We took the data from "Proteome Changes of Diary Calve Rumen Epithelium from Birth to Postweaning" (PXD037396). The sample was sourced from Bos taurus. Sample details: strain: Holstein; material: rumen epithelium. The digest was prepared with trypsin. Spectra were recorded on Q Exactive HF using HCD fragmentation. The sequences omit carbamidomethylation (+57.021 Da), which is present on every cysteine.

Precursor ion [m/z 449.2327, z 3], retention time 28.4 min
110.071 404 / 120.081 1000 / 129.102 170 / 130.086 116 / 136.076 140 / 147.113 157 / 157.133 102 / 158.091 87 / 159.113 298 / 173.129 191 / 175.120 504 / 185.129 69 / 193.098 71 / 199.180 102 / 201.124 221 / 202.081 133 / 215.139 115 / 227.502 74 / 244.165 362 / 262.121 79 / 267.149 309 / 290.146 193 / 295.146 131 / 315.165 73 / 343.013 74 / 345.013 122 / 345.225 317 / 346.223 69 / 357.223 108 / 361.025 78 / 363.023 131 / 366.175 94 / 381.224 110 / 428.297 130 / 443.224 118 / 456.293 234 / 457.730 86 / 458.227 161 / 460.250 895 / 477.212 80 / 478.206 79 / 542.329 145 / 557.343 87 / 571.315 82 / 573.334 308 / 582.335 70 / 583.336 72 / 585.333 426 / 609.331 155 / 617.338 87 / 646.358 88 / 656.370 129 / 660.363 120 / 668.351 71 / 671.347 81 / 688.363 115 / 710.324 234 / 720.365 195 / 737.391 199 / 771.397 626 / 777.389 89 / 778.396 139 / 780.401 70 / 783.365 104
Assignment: FFNSLQEVHPK 0.99
Modifications: none | Elemental formula: C63H92N16O17 | Calculated monoisotopic mass: 1344.6826 Da | Share of listed intensity explained: 40% | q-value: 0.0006 | From protein: NAD(P)H oxidase (H2O2-forming) (DUOX2, E1BMS3) | Residues the ladder does not order: N3-L5, E7-V8
Peak labels: 120.081 imm F, 460.250 y8-H2O++, 110.071 imm H, 244.165 y2+, 267.149 a2+, 737.391 y6+, 720.365 y6-NH3+, 129.102 y1-H2O+, 458.227 internal SLQE, 147.113 y1+, 609.331 y5+, 295.146 b2+, 443.224 prec-H2O+++, 130.086 y1-NH3+, 381.224 y3+, 366.175 internal EVH, 478.206 b4-H2O+, 315.165 internal NSL